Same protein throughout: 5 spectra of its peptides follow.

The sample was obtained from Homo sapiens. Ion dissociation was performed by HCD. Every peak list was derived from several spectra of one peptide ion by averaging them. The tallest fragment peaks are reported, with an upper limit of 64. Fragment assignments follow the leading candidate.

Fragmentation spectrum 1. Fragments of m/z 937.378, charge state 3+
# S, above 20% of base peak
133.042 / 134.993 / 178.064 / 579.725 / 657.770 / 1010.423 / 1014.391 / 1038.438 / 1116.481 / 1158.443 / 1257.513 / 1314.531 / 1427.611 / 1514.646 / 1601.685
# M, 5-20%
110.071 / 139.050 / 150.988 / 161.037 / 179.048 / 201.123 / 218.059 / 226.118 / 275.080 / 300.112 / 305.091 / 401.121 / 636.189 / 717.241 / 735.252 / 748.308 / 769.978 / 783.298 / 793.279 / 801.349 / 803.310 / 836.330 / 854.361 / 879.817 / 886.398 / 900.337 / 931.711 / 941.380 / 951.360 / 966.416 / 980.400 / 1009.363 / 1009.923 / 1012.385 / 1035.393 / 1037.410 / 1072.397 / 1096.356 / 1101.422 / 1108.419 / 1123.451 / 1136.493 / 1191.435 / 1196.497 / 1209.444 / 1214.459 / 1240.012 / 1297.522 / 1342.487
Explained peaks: 179.048 y1 +C(cam) | 854.361 y7 | 1014.391 y8 +C(cam) | 1101.422 y9 +S | 1158.443 y10 +G | 579.725 y10^2 | 1257.513 y11 +V | 1314.531 y12 +G | 657.770 y12^2 | 1427.611 y13 +L | 1514.646 y14 +S | 1601.685 y15 +S | 801.349 y15^2 | 886.398 y17^2 +GI | 966.416 y18^2 +C(cam) | 1009.923 y19^2 +S | 1038.438 y20^2 +G | 1116.481 y22^2 +GV | 1196.497 y23^2 +C(cam) | 1240.012 y24^2 +S | 218.059 b2 +C(cam)G | 275.080 b3 +G | 636.189 b7 | 735.252 b8 +V | 1096.356 b12 | 1209.444 b13 +I | 161.037 y1-18 | 401.121 b5-18 | 717.241 b8-18 | 1191.435 b13-18 | 133.042 a1 | 201.123 int IS | 305.091 int GSC(cam) | 1010.423 y19^2 M+1
Best candidate: C(cam)GGGSC(cam)GVGSC(cam)GISSLGVGSC(cam)GSSC(cam)RKC(cam)
Match probability: 0.99
Could also be: none close

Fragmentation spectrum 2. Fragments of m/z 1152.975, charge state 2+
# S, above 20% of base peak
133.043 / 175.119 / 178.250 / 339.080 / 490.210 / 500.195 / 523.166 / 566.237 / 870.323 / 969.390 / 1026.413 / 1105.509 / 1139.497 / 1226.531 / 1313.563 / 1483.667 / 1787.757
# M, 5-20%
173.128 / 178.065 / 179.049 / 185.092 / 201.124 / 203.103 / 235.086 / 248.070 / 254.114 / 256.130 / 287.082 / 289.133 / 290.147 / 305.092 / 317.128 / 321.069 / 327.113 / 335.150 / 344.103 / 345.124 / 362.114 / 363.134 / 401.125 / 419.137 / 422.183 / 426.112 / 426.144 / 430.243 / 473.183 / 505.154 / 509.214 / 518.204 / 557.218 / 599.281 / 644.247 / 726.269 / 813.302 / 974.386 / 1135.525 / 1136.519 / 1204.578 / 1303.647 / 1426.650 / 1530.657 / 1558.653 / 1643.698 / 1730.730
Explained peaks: 175.119 y1 +R | 335.150 y2 +C(cam) | 422.183 y3 +S | 509.214 y4 +S | 566.237 y5 +G | 726.269 y6 +C(cam) | 813.302 y7 +S | 870.323 y8 +G | 969.390 y9 +V | 1026.413 y10 +G | 1139.497 y11 +L | 1226.531 y12 +S | 1313.563 y13 +S | 1426.650 y14 +I | 1483.667 y15 +G | 1643.698 y16 +C(cam) | 1730.730 y17 +S | 1787.757 y18 +G | 362.114 b4 | 419.137 b5 +G | 518.204 b6 +V | 344.103 b4-18 | 401.125 b5-18 | 500.195 b6-18 | 557.218 b7-18 | 644.247 b8-18 | 974.386 b11-18 | 490.210 a6 | 173.128 int IS-28 | 201.124 int IS | 248.070 int SC(cam) | 287.082 int GSC(cam)-18 | 305.092 int GSC(cam) | 317.128 int C(cam)GV | 133.043 imm(C(cam))
Best candidate: GGSC(cam)GVGSC(cam)GISSLGVGSC(cam)GSSC(cam)R
Match probability: 0.99
Could also be: none close

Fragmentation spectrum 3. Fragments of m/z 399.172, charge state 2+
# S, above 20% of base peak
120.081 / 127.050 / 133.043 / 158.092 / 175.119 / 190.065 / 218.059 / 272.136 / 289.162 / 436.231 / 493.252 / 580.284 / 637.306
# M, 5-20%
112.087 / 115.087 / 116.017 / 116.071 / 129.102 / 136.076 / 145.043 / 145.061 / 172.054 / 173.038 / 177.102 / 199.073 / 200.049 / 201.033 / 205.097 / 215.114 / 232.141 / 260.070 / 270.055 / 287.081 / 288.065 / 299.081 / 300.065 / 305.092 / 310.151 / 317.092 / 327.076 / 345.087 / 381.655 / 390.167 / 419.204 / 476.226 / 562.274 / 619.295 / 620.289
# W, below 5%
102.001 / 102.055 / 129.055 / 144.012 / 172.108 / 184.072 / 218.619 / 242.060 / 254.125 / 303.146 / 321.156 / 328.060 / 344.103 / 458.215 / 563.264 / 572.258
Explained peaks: 175.119 y1 +R | 232.141 y2 +G | 289.162 y3 +G | 436.231 y4 +F | 218.619 y4^2 | 493.252 y5 +G | 580.284 y6 +S | 637.306 y7 +G | 218.059 b2 +C(cam)G | 305.092 b3 +S | 158.092 y1-17 | 215.114 y2-17 | 272.136 y3-17 | 419.204 y4-17 | 476.226 y5-17 | 562.274 y6-18 | 563.264 y6-17 | 619.295 y7-18 | 310.151 y7-18^2 | 200.049 b2-18 | 287.081 b3-18 | 344.103 b4-18 | 133.043 a1 | 190.065 a2 | 390.167 precursor-18^2 | 127.050 int GS-18 | 145.061 int GS | 177.102 int GF-28 | 205.097 int GF | 112.087 imm(R-17) | 120.081 imm(F) | 620.289 y7-18 M+1
Best candidate: C(cam)GSGFGGR
Match probability: 0.99
Could also be: none close

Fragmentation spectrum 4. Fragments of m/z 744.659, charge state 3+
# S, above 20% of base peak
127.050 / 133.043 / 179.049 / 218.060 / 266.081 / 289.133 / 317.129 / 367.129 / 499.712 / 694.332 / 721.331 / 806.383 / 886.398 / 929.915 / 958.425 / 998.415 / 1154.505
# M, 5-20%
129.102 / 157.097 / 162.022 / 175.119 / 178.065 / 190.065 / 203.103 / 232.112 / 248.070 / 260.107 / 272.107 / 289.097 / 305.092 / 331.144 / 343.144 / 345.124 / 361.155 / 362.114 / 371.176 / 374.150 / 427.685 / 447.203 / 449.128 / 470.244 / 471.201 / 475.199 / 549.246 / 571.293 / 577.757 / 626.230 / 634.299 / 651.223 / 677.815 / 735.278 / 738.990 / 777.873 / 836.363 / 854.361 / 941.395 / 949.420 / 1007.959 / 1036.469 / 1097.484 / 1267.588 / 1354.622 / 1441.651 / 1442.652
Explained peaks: 694.332 y6 | 854.361 y7 +C(cam) | 427.685 y7^2 | 941.395 y8 +S | 471.201 y8^2 | 998.415 y9 +G | 499.712 y9^2 | 1097.484 y10 +V | 549.246 y10^2 | 1154.505 y11 +G | 577.757 y11^2 | 1267.588 y12 +L | 634.299 y12^2 | 1354.622 y13 +S | 677.815 y13^2 | 1441.651 y14 +S | 721.331 y14^2 | 777.873 y15^2 +I | 806.383 y16^2 +G | 886.398 y17^2 +C(cam) | 929.915 y18^2 +S | 958.425 y19^2 +G | 1007.959 y20^2 +V | 1036.469 y21^2 +G | 218.060 b2 +C(cam)G | 317.129 b3 +V | 374.150 b4 +G | 129.102 y1-18 | 949.420 y19-18^2 | 133.043 a1 | 190.065 a2 | 289.133 a3 | 738.990 precursor-17^3 | 157.097 int GV | 248.070 int SC(cam) | 305.092 int GSC(cam) | 331.144 int C(cam)GI | 362.114 int GSC(cam)G | 1442.652 y14 M+1
Best candidate: C(cam)GVGSC(cam)GISSLGVGSC(cam)GSSC(cam)RK
Match probability: 0.99
Could also be: none close

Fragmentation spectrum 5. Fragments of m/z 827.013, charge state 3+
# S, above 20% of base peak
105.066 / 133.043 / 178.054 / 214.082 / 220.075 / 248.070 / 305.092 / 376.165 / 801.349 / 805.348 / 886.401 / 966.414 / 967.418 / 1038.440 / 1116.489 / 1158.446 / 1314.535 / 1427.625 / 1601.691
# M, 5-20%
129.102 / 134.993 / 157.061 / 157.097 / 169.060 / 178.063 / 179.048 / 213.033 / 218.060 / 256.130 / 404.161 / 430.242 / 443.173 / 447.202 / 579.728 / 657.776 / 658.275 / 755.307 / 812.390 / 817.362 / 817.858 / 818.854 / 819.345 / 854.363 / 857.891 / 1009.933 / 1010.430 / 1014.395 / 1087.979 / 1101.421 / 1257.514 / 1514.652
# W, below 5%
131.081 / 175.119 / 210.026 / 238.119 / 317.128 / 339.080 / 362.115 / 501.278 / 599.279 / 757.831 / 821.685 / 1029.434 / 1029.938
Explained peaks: 179.048 y1 +C(cam) | 854.363 y7 | 1014.395 y8 +C(cam) | 1101.421 y9 +S | 1158.446 y10 +G | 579.728 y10^2 | 1257.514 y11 +V | 1314.535 y12 +G | 657.776 y12^2 | 1427.625 y13 +L | 1514.652 y14 +S | 757.831 y14^2 | 1601.691 y15 +S | 801.349 y15^2 | 857.891 y16^2 +I | 886.401 y17^2 +G | 966.414 y18^2 +C(cam) | 1009.933 y19^2 +S | 1038.440 y20^2 +G | 1087.979 y21^2 +V | 1116.489 y22^2 +G | 248.070 b2 +SC(cam) | 305.092 b3 +G | 404.161 b4 +V | 1029.434 y20-18^2 | 1029.938 y20-17^2 | 443.173 b5-18 | 220.075 a2 | 376.165 a4 | 129.102 int GV-28 | 157.097 int GV | 218.060 int C(cam)G | 317.128 int C(cam)GV | 362.115 int GSC(cam)G | 133.043 imm(C(cam)) | 658.275 y12^2 M+1
Best candidate: SC(cam)GVGSC(cam)GISSLGVGSC(cam)GSSC(cam)RKC(cam)
Match probability: 0.99
Could also be: none close

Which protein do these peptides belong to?
Keratin, type II cuticular Hb1 (KRT81, Q14533).

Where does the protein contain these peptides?
CGSGFGGR (3-10), CGGGSCGVGSCGISSLGVGSCGSSCRKC (478-505), GGSCGVGSCGISSLGVGSCGSSCR (480-503), SCGVGSCGISSLGVGSCGSSCRKC (482-505), CGVGSCGISSLGVGSCGSSCRK (483-504).

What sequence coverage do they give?
A total of 36 of 505 residues (7%).